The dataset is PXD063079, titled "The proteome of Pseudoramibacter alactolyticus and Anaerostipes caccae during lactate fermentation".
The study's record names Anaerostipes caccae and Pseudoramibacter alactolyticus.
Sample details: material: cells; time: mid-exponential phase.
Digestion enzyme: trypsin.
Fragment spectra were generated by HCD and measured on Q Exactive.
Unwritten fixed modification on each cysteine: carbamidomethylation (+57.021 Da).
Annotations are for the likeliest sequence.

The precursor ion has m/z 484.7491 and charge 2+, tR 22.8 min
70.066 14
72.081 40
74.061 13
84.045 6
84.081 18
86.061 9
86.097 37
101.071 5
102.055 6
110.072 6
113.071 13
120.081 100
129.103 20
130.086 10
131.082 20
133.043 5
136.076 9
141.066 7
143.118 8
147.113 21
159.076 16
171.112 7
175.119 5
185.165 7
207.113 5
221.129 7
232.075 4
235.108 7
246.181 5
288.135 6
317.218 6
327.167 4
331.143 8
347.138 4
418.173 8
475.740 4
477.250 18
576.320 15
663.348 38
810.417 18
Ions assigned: 120.08: Imm-F, 72.08: Imm-V, 663.35: y6, 147.11: y1, 131.08: a2, 129.10: y1-H2O, 477.25: y4, 810.42: y7, 84.08: Imm-K-NH3, 159.08: b2, 576.32: y5, 74.06: Imm-T, 130.09: y1-NH3, 331.14: VCA internal, 418.17: SVCA internal, 143.12: AV-CO internal, 235.11: FS internal, 141.07: b2-H2O, 171.11: AV internal, 288.14: b3-H2O, 317.22: y3, 246.18: y2, 207.11: FS-CO internal, 133.04: Imm-C(cam), 475.74: parent-H2O++, 232.08: CA internal, 347.14: SVC internal
Hits:
1. GTFSVCAVK (confidence 99%)
Monoisotopic mass: 967.4797 Da; Explained intensity: 77%; Bond coverage: 7 of 8; Protein match: Chaperonin GroEL (groL, B0MGN8); Taxon: Anaerostipes caccae; Measured neutral mass: 967.484 Da